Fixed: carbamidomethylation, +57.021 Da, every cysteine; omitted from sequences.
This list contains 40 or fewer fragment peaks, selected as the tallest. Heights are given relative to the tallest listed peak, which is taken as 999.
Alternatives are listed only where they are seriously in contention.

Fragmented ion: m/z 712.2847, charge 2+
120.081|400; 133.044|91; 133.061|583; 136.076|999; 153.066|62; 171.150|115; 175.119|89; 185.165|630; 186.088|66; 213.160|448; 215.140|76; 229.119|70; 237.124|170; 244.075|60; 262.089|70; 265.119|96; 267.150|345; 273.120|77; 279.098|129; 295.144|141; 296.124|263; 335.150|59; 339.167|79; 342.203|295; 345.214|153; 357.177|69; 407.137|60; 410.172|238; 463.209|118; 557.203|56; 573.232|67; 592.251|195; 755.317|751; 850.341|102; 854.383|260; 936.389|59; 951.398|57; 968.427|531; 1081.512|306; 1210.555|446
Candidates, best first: {"FFDANSGQCTYN": 0.90}
PTMs: only the fixed ones
Molecular formula: C61H82N16O22S
Calculated mass: 1422.5510 Da
Mass error: +2.7 ppm
Explained intensity: 39%
Source protein: PRO11 (pro11, A0A8S8ZGG8)
Species: Sordaria macrospora
Measured neutral mass: 1422.555 Da
Specificity: one end was not made by the enzyme
Residues whose order the peaks leave open: A4-Q8, C9-T10
Peaks accounted for:
| m/z | ion |
|---|---|
| 120.081 | imm. F |
| 133.044 | imm. C(cam) |
| 133.061 | y1 |
| 136.076 | imm. Y |
| 267.150 | a2 |
| 273.120 | internal ANS |
| 279.098 | y2-NH3 |
| 295.144 | b2 |
| 296.124 | y2 |
| 410.172 | b3 |
| 557.203 | y4 |
| 850.341 | b8-NH3 |

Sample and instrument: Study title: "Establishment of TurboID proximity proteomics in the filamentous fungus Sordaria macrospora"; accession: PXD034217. Species: Sordaria macrospora. Conditions of this sample: material: mycelium; medium: Sordaria Westergaard's medium with 50 nM biotin and 40 mg/L arginine; time: 4 days growth; treatment: biotin boost 10 µM, 30 min; extract: biotin affinity purification (Strep-Tactin). The protein sample was treated with trypsin for digestion. The spectra were recorded on Q Exactive HF. Fragment m/z values are singly charged equivalents where a charge could be assigned, and as recorded otherwise.